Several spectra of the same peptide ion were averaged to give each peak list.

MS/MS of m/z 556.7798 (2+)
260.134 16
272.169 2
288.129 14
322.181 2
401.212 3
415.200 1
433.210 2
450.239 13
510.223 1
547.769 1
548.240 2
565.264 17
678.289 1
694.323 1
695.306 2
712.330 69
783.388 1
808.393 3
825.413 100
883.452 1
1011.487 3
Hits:
* TWLFDQFR (99%)
Elemental formula: C54H73N13O13 | Monoisotopic mass: 1111.5451 Da | Matched intensity: 97% | Bonds covered: 6 of 7 | Order taken from the database: F7-R8
Annotation: 260.134 = a2, 288.129 = b2, 322.181 = y2, 401.212 = b3, 433.210 = y3-NH3, 450.239 = y3, 547.769 = parent-H2O++, 548.240 = y4-NH3, 565.264 = y4, 694.323 = y5-H2O, 695.306 = y5-NH3, 712.330 = y5, 808.393 = y6-NH3, 825.413 = y6, 1011.487 = y7

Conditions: Biological source: Zea mays. Peptides were fragmented with CID.